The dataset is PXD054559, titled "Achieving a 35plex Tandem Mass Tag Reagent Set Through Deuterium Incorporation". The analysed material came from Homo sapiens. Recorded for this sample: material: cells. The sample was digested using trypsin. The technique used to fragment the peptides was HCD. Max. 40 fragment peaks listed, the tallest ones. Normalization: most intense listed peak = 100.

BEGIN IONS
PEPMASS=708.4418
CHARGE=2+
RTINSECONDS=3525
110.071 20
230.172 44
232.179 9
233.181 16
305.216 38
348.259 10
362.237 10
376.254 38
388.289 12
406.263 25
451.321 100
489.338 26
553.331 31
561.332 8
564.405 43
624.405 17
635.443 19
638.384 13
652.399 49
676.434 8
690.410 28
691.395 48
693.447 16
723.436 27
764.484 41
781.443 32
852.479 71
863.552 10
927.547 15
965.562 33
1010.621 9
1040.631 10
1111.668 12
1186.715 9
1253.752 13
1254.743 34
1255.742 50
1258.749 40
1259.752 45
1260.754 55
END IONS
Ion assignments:
cleaved tag	305.216
a1	348.259
b1	376.254
y1	451.321
b2	489.338
y2	564.405
a3	624.405
y3	635.443
b3	652.399
y4	764.484
b4	781.443
b5	852.479
y5	927.547
b6	965.562
y6	1040.631
Peptide candidates: {"[TMTpro]-ALYEALK[TMTpro]": "50%", "[TMTpro]-ALYEAIK[TMTpro]": "50%"}
Precursor neutral mass: 1414.869 Da